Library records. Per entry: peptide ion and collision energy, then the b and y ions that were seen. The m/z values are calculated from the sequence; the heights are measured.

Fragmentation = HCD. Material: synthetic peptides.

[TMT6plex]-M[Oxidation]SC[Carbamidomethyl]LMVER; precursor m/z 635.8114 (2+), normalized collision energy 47
175.119	100	y1
304.162	10	y2
377.206	2	b1
403.230	7	y3
464.238	1	b2
534.270	8	y4
624.268	7	b3
647.354	9	y5
737.352	6	b4
807.385	21	y6
868.393	1	b5
894.417	18	y7

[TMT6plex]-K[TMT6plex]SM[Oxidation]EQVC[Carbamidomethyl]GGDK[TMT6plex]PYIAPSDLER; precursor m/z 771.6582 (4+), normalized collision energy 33
175.119	57	y1
294.218	7	b1 2+
417.246	57	y3
475.773	14	b4 2+
539.802	29	b5 2+
589.336	21	b6 2+
642.013	21	b11 3+
669.352	7	b7 2+
716.357	29	y6
728.718	21	b13 3+
759.430	100	y11 2+
766.413	29	b14 3+
783.886	29	b10 2+
787.394	29	y7
790.092	21	b15 3+
873.965	14	y14 2+
889.796	14	b18 3+
900.479	14	y8
953.980	21	y15 2+
1160.595	21	y10

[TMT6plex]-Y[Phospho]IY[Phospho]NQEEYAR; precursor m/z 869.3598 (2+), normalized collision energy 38
175.119	100	y1
246.156	35	y2
409.219	73	y3
473.200	91	b1
538.262	49	y4
586.284	40	b2
667.305	22	y5
795.363	17	y6
909.406	14	y7
943.357	25	b4
1071.415	16	b5
1152.436	9	y8
1200.458	14	b6
1265.520	19	y9
1329.500	15	b7
1492.564	5	b8
1563.601	8	b9

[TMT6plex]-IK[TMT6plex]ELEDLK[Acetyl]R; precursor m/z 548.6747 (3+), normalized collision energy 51
175.119	100	y1
287.171	3	y4 2+
343.254	27	b1
345.224	15	y2
350.760	8	b2 2+
415.281	34	b3 2+
458.309	65	y3
471.823	8	b4 2+
536.344	10	b5 2+
573.336	14	y4
593.858	27	b6 2+
651.385	1	y8 2+
700.512	2	b2
702.378	3	y5
815.462	8	y6
829.555	2	b3
944.505	4	y7
1186.708	1	b6